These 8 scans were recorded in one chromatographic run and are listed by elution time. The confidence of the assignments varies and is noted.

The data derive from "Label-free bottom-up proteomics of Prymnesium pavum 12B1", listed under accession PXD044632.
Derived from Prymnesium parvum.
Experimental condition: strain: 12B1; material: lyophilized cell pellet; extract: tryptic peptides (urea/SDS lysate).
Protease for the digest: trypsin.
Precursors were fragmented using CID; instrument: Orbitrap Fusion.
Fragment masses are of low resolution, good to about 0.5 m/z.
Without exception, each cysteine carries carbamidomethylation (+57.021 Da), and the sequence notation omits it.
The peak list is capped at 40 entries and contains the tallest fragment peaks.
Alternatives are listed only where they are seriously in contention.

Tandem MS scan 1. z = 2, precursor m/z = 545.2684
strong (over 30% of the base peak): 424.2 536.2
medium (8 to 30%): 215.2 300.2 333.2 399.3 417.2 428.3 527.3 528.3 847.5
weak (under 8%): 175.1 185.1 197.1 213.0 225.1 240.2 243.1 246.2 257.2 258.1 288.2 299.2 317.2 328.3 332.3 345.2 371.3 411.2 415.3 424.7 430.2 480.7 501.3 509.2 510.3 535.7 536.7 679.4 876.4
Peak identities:
175.1  y1
679.4  y5
847.5  y7
424.2  y7 2+
480.7  y8 2+
243.1  b2
411.2  b4
225.1  b2-H2O
215.2  a2
536.2  parent-H2O 2+
Assignment: EIPASECKR (medium)

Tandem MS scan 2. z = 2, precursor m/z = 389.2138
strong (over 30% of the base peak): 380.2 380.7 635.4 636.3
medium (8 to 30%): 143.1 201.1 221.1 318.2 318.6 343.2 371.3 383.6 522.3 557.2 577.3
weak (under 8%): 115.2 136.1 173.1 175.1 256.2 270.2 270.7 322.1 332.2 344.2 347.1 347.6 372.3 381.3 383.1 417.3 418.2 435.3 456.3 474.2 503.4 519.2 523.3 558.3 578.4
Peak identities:
175.1  y1
322.1  y2
435.3  y3
635.4  y5
318.2  y5 2+
143.1  b2
343.2  b4
456.3  b5
417.3  y3-H2O
115.2  a2
380.2  parent-H2O 2+
Assignment: AAEALFR (low)

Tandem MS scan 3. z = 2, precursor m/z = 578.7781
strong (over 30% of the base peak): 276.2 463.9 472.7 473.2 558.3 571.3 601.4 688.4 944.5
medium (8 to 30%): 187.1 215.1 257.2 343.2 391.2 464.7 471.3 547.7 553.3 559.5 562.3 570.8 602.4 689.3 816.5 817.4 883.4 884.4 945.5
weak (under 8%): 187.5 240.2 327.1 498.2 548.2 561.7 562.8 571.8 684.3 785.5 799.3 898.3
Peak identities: none
Assignment: none found

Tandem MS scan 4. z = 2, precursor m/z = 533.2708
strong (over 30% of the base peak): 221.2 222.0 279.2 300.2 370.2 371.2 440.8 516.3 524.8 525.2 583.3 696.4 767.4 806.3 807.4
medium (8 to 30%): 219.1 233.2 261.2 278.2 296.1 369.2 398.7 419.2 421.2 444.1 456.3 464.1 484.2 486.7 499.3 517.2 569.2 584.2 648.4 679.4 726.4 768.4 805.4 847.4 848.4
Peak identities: none
Assignment: no peptide assigned

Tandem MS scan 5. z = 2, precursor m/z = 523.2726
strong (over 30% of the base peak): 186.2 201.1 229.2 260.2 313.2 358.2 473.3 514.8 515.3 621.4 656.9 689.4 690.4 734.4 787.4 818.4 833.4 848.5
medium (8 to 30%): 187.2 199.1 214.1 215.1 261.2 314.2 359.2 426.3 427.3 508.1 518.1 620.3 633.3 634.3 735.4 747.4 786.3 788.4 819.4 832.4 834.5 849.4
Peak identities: none
Assignment: not identified

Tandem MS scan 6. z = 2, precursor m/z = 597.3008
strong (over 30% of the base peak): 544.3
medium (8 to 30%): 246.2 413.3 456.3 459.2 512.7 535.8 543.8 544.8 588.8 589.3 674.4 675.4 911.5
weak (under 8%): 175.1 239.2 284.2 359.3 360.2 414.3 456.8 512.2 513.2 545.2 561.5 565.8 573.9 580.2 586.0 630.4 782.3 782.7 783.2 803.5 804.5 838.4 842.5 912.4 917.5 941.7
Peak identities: none
Assignment: unassigned

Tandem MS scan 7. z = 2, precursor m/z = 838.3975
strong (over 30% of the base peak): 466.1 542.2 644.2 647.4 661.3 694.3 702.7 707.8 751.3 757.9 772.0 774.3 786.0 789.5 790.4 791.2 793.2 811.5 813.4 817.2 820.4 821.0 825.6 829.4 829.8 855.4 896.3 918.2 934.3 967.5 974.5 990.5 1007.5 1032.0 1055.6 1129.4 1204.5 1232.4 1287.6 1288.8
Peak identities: none
Assignment: no peptide assigned

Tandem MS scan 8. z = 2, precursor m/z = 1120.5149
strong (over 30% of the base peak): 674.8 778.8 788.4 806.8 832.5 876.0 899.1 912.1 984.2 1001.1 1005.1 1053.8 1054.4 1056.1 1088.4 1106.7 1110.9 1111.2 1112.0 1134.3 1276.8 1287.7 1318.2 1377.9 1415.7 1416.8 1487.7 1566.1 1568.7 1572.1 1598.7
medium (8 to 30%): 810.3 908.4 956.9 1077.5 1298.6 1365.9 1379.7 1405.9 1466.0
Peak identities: none
Assignment: unknown